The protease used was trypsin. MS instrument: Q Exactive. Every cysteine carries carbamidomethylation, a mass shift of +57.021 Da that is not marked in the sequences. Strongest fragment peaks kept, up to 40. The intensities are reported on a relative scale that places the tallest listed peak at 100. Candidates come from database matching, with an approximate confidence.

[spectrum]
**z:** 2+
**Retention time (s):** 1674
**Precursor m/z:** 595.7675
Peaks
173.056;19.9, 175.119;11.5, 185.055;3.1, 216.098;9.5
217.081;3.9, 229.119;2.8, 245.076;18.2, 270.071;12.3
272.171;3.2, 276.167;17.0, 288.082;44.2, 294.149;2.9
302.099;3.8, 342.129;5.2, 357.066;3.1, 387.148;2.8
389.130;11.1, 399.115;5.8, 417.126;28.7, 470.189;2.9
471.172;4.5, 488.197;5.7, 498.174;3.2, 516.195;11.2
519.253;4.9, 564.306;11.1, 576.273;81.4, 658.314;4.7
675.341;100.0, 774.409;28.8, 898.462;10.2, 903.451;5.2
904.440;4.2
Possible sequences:
1. DGDEVVGNETR [very high, 99%]
Formula: C46H75N15O22; Precursor mass error: -0.6 ppm; Share of listed intensity explained: 86%; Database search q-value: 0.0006; Neutral mass: 1189.520 Da; Residues whose order the peaks leave open: D1-G2, N8-E9
Marked peaks: 175.12 is y1+, 276.17 is y2+, 519.25 is y4+, 576.27 is y5+, 675.34 is y6+, 774.41 is y7+, 903.45 is y8+, 173.06 is b2+, 288.08 is b3+, 417.13 is b4+, 516.20 is b5+, 658.31 is y6-NH3+, 270.07 is b3-H2O+, 399.12 is b4-H2O+, 389.13 is a4+, 488.20 is a5+, 217.08 is DE-CO internal, 229.12 is EV internal, 245.08 is DE internal, 302.10 is GDE internal